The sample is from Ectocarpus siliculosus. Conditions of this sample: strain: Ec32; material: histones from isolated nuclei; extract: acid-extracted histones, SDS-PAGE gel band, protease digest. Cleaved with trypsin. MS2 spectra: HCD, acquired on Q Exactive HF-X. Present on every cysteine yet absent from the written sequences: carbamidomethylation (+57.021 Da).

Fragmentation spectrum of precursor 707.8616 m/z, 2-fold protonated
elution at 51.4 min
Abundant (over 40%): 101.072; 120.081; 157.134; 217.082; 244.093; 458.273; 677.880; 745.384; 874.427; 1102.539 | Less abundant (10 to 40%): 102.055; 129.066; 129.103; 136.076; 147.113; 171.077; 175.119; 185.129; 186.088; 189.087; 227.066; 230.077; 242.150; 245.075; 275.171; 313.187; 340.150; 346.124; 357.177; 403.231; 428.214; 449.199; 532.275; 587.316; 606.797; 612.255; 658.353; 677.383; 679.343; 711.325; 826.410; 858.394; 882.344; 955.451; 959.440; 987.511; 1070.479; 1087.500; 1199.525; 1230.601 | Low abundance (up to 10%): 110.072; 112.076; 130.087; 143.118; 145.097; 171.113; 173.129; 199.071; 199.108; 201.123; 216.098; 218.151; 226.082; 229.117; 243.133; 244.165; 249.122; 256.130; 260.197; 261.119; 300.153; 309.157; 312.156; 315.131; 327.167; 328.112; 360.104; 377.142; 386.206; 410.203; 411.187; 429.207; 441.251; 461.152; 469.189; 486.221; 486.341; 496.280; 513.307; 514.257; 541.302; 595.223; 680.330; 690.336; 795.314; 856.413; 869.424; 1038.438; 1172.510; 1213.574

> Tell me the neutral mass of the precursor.
1413.709 Da, i.e. (m/z − 1.00728) × 2.

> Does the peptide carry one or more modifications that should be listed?
None.

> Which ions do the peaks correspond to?
175.119 is y1 +R, 458.273 is y4 +PSV, 587.316 is y5 +E, 658.353 is y6 +A, 745.384 is y7 +S, 874.427 is y8 +E, 987.511 is y9 +L, 1102.539 is y10 +D, 1230.601 is y11 +Q, 185.129 is b2 +AL, 313.187 is b3 +Q, 428.214 is b4 +D, 541.302 is b5 +L, 441.251 is y4-NH3, 856.413 is y8-H2O, 429.207 is y8-NH3++, 1213.574 is y11-NH3, 606.797 is y11-H2O++, 410.203 is b4-H2O, 411.187 is b4-NH3, 157.134 is a2, 513.307 is a5, 357.177 is LQD internal, 486.221 is QDLE internal, 101.072 is immonium Q, 102.055 is immonium E

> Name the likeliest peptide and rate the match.
1. ALQDLESAEPSVR, probability 0.99

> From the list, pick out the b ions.
b2, b3, b4 and b5.